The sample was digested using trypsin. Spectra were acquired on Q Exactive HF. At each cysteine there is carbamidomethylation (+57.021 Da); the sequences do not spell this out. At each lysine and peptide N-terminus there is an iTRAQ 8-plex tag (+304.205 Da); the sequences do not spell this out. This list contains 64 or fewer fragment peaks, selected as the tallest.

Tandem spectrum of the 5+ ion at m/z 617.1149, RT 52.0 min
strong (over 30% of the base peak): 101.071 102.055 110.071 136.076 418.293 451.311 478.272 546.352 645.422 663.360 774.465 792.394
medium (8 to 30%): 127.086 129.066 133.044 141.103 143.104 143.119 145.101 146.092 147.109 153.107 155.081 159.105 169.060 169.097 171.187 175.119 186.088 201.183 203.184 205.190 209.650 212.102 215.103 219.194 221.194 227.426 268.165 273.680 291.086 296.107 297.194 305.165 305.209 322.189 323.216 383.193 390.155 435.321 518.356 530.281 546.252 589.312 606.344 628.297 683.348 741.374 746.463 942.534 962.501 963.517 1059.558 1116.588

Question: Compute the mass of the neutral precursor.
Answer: A neutral mass of 3080.538 Da follows from (m/z − 1.00728) × 5.

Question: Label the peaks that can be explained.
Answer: [(101.071, "immonium Q"), (102.055, "immonium E"), (127.086, "internal GP-CO"), (133.044, "immonium C(cam)"), (136.076, "immonium Y"), (141.103, "internal PA-CO"), (155.081, "internal GP"), (169.097, "internal PA"), (175.119, "y(1)"), (186.088, "internal GQ"), (212.102, "internal GPG"), (215.103, "internal VD"), (268.165, "internal PAV"), (305.165, "y(2)-NH3"), (305.209, "tag ion"), (322.189, "y(2)"), (383.193, "internal PAVD"), (418.293, "b(1)"), (478.272, "y(4)"), (518.356, "a(2)"), (530.281, "y(10)++"), (546.352, "b(2)"), (589.312, "y(5)-NH3"), (606.344, "y(5)"), (645.422, "b(3)"), (663.360, "y(6)"), (774.465, "b(4)"), (792.394, "y(7)"), (962.501, "y(9)"), (1059.558, "y(10)"), (1116.588, "y(11)")]

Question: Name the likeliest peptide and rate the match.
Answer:
* LQVEPAVDTSGIQCYGPGIEGQGVFR	99%

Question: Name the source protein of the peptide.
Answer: Filamin A (FLNA, A0A452E7C9), residues 1247 to 1272 (not unique: other genes encoding it, 1).

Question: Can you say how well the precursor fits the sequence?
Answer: m/z calculated: 617.1182. Resulting error: -5.3 ppm.

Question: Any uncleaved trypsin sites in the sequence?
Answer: None.

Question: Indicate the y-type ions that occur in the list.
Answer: y1, y2, y4, y5, y6, y7, y9, y10 and y11.